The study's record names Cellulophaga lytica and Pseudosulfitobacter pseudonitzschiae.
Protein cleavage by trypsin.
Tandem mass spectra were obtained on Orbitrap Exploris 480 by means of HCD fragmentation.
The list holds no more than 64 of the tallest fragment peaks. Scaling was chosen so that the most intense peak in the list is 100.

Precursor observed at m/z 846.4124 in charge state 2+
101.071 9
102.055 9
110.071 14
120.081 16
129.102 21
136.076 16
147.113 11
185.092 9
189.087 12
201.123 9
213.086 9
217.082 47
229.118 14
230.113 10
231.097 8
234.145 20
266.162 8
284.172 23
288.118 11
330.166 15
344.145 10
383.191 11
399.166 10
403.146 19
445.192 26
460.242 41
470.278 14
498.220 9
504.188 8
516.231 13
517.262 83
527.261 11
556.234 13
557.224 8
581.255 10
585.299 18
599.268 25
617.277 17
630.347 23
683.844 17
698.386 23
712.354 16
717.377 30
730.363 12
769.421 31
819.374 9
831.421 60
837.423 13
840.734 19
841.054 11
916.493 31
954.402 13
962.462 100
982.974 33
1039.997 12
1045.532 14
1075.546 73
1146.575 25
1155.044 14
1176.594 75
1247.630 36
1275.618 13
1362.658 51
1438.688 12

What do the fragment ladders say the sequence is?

The precursor ion (m/z 846.4124, charge 2+) has a neutral mass of 1690.810 Da.

Start at 19.018 (water plus a proton) and follow the y series from the C-terminus:
y1 147.113: +128.095 = K
y2 234.145: +87.032 = S
y4 460.242: +226.097 = possibly E + P
y5 517.262: +57.020 = G
y6 630.347: +113.085 = L/I
y7 717.377: +87.030 = S
y8 831.421: +114.044 = N
y9 962.462: +131.041 = M
y10 1075.546: +113.084 = L/I
y11 1176.594: +101.048 = T
y12 1247.630: +71.036 = A
y13 1362.658: +115.028 = D
Gap between the last y ion and the whole peptide (MH+): 329.16 = an unresolved gap

Stepping through the b ions from the N-terminus, beginning from a proton (1.007):
b2 217.082: +216.075 = possibly C + L/I, or D + T, or E + S
b3 330.166: +113.084 = L/I
b4 445.192: +115.026 = D
b5 516.231: +71.039 = A
b6 617.277: +101.046 = T
b7 730.363: +113.086 = L/I

So far the sequence reads <gap 216.075>LDATLMNSLG<gap 226.097>SK, with masses in place of the unread parts. I and L are not distinguished.

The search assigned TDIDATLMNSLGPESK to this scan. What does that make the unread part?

216.075 = TD (calculated 216.075)
226.097 = PE (calculated 226.095)
Peptide mass: 1690.808 Da (calculated).

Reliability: almost certain
Annotated peaks:
y9	962.46
y5	517.26
y11	1176.59
y10	1075.55
y8	831.42
y13	1362.66
b2	217.08
y4	460.24
y12	1247.63
y7	717.38
b4	445.19
b6-H2O	599.27
y6	630.35
y1-H2O	129.10
y2	234.15
b6	617.28
b7-H2O	712.35
b3	330.17
internal-DI	229.12
b5	516.23
a2	189.09
b7	730.36
y1	147.11
internal-DAT	288.12
internal-DID	344.15
internal-SL	201.12
imm(E)	102.06
b5-H2O	498.22
Probable second peptide in the scan: QTTENPWDKYETEFALDSVHK/3 at m/z 846.73, with b2 230.11, y2 284.17, y5 585.30, y6 698.39, y7 769.42, y8 916.49, y9 1045.53, y10 1146.58, y11 1275.62, y12 1438.69